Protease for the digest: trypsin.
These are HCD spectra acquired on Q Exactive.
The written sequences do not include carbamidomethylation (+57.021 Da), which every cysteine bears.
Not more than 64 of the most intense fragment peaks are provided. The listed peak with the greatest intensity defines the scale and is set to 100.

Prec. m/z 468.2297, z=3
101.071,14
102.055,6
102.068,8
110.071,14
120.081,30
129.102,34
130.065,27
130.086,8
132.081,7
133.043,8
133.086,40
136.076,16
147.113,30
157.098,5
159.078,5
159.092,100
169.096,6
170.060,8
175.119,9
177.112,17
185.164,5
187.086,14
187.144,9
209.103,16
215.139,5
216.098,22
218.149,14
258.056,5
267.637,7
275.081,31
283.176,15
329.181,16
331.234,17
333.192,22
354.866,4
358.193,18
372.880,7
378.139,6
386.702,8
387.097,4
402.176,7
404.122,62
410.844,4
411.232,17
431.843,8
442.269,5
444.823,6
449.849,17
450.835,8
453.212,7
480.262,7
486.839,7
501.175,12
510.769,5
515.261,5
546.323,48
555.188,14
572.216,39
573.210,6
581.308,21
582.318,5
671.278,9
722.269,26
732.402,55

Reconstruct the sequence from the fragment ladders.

A precursor at m/z 468.2297 with charge 3+ means a neutral mass of 1401.667 Da.

Stepping through the y ions from the C-terminus, beginning from water plus a proton (19.018):
y1 147.113: +128.095 = K
y2 218.149: +71.036 = A
y3 331.234: +113.085 = L/I
y5 546.323: +215.089 = a gap, perhaps N + T, or Q + S
y6 732.402: +186.079 = W
Whole peptide (MH+) minus the last y ion: 670.27 = a gap of unknown composition

b ladder as read from the N-terminus, with a proton (1.007) as the base:
b2 275.081: +274.074 = a gap, perhaps C(+57.02) + N
b3 404.122: +129.041 = E
b4 501.175: +97.053 = P
b5 572.216: +71.041 = A
b6 671.278: +99.062 = V

That gives [gap 274.074]EPAVW[gap 215.089]LAK; these steps do not settle the rest. Read L as L or I.

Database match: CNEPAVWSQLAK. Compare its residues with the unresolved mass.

Gap 274.074 -> C(+57.02)N (274.074)
Gap 215.089 -> SQ (215.091)
The peptide's calculated mass is 1401.671 Da.

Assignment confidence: 99%
Fragment ions:
  159.09 immonium W
  404.12 b3
  732.40 y6
  546.32 y5
  572.22 b5
  129.10 y1-18
  275.08 b2
  147.11 y1
  216.10 internal-SQ
  358.19 y6-17^2
  331.23 y3
  329.18 internal-SQL
  555.19 b5-17
  218.15 y2
  101.07 immonium Q
  501.18 b4
  671.28 b6
  133.04 a1
  130.09 y1-17
  402.18 internal-WSQ
  169.10 internal-PA
  102.06 immonium E
  515.26 internal-WSQL
  442.27 y4-17
  258.06 b2-17
  387.10 b3-17